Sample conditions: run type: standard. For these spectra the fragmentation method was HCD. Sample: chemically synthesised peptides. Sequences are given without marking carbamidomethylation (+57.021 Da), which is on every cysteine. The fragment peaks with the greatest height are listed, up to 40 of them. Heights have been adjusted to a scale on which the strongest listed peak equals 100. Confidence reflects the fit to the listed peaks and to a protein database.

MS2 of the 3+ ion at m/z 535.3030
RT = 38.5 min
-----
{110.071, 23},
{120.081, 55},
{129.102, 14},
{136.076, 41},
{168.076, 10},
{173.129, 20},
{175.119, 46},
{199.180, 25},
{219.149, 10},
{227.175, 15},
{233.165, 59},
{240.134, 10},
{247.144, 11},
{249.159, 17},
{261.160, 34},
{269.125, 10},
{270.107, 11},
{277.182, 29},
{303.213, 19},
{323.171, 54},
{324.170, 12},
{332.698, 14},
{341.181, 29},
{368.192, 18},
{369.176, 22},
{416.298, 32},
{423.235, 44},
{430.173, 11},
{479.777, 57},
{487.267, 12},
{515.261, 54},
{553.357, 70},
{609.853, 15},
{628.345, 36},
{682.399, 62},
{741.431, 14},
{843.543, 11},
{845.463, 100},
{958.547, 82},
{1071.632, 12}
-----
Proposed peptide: QGTVFILYEHLKR
Conf.: 99%
Theoretical neutral mass: 1602.8882 Da | Backbone bonds with an ion: 9 of 12 | Neutral mass: 1602.887 Da
Marked peaks:
| m/z | ion |
|---|---|
| 110.071 | imm. H |
| 120.081 | imm. F |
| 136.076 | imm. Y |
| 168.076 | b2-H2O |
| 175.119 | y1 |
| 199.180 | int(IL-CO) |
| 219.149 | int(VF-CO) |
| 227.175 | int(IL) |
| 233.165 | int(FI-CO) |
| 247.144 | int(VF) |
| 261.160 | int(FI) |
| 269.125 | b3-H2O |
| 270.107 | b3-NH3 |
| 277.182 | y4²⁺ |
| 303.213 | y2 |
| 332.698 | y5-H2O²⁺ |
| 368.192 | b4-H2O |
| 369.176 | b4-NH3 |
| 416.298 | y3 |
| 423.235 | y6²⁺ |
| 430.173 | int(YEH) |
| 479.777 | y7²⁺ |
| 515.261 | b5-H2O |
| 553.357 | y4 |
| 609.853 | y9²⁺ |
| 628.345 | b6-H2O |
| 682.399 | y5 |
| 741.431 | b7-H2O |
| 845.463 | y6 |
| 958.547 | y7 |
| 1071.632 | y8 |